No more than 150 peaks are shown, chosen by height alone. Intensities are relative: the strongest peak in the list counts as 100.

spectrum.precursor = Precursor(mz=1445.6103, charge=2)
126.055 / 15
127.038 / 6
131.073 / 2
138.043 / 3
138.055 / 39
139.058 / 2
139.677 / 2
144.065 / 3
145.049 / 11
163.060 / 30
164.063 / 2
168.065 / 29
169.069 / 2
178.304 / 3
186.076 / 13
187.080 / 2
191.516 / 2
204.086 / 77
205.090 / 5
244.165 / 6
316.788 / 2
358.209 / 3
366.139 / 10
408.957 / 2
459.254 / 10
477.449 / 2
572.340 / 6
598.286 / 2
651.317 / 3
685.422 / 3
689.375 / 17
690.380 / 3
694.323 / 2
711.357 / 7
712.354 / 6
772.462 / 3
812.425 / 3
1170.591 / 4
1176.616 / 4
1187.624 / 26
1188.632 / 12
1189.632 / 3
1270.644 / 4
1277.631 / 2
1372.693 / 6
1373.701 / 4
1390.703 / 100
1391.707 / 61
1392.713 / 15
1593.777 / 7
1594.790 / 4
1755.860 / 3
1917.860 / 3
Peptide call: VDN[Glycan:HexNAc2Hex8]SSLITNPK
Confidence: 0.90
Elemental formula: C114H192N16O69; Monoisotopic mass: 2889.2007 Da; Intensity explained: 78%; Cleavages seen: 6 of 10; Protein match: MATH domain-containing protein (At1g58270, A0A654EPE4); Position in protein: 154-164; Taxon: Arabidopsis thaliana; Order taken from the database: V1-S4, P10-K11
Assignments: y2 = 244.165, y3 = 358.209, y4 = 459.254, y5 = 572.340, y6 = 685.422, y7 = 772.462, b6-H2O = 598.286, b7-H2O = 711.357, b8-H2O = 812.425, HexNAc fragment oxonium = 138.055, HexNAc fragment oxonium = 144.065, HexNAc-2H2O oxonium = 168.065, HexNAc-H2O oxonium = 186.076, HexNAc oxonium = 204.086, HexHexNAc oxonium = 366.139, Y0 = 1187.624, Y1 = 1390.703, Y2 = 1593.777, Y3 = 1755.860, Y4 = 1917.860, HexNAc fragment oxonium iso1 = 139.058, HexNAc-2H2O oxonium iso1 = 169.069, HexNAc-H2O oxonium iso1 = 187.080, HexNAc oxonium iso1 = 205.090, b7-H2O iso1 = 712.354, Y0 iso1 = 1188.632, Y0 iso2 = 1189.632, Y1 iso1 = 1391.707, Y1 iso2 = 1392.713, Y2 iso1 = 1594.790

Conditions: The biological material was derived from Arabidopsis thaliana. Recorded for this sample: genotype: PRR9:PRR9-GFP transgenic; material: seedlings; treatment: blue light 40 µmol m-2 s-1; time: 5 h blue light from ZT0 (ZT5); medium: MS medium with 3% sucrose; extract: GFP-Trap immunoprecipitation of PRR9-GFP, on-bead trypsin digest. Digestion protease: trypsin. Spectra were acquired by HCD fragmentation; the instrument was Orbitrap Fusion Lumos.